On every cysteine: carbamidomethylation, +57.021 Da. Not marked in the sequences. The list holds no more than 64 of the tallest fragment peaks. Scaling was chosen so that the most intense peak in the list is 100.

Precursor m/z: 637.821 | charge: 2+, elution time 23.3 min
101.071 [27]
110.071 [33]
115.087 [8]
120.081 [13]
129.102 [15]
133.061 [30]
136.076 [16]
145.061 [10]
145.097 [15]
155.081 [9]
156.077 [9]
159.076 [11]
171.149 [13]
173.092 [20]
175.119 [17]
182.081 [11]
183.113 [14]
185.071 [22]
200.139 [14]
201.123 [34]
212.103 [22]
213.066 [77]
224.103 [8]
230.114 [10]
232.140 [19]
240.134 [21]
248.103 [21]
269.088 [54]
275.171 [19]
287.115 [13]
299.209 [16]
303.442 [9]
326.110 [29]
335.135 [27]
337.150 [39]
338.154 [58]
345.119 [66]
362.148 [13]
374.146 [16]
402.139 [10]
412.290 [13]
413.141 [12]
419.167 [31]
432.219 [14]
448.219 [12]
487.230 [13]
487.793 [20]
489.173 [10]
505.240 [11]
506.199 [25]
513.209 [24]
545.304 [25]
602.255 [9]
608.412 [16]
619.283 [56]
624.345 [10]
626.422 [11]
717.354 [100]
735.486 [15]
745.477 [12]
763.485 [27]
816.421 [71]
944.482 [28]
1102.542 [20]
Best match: ATGTQVGDLAEGR - 99%
Formula: C51H87N17O21
Matched intensity: 27%
Bonds covered: 9 of 12
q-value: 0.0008
Protein: 3-oxoacyl-[acyl-carrier-protein] synthase 2 (kasB, P9WQD7)
Taxon: Mycobacterium tuberculosis
Measured neutral mass: 1273.627 Da
Residues the ladder does not order: A1-T2, G7-D8, A10-E11
Peak assignments: [(717.35, "y7"), (816.42, "y8"), (944.48, "y9"), (101.07, "Q immonium"), (545.30, "y5"), (212.10, "b3-18"), (1102.54, "y11"), (173.09, "b2"), (232.14, "y2"), (175.12, "y1"), (145.10, "a2"), (432.22, "y4"), (230.11, "b3"), (155.08, "b2-18")]

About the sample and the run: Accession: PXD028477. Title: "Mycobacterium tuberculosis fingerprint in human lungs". Species in the dataset: Homo sapiens and Mycobacterium tuberculosis H37Rv. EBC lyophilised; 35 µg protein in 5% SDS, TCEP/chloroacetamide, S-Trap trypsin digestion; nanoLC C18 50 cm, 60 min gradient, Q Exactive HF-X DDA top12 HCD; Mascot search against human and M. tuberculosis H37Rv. Experimental condition: material: exhaled breath condensate; extract: total protein, trypsin digest. Cleavage enzyme: trypsin. Data acquired on Q Exactive HF-X.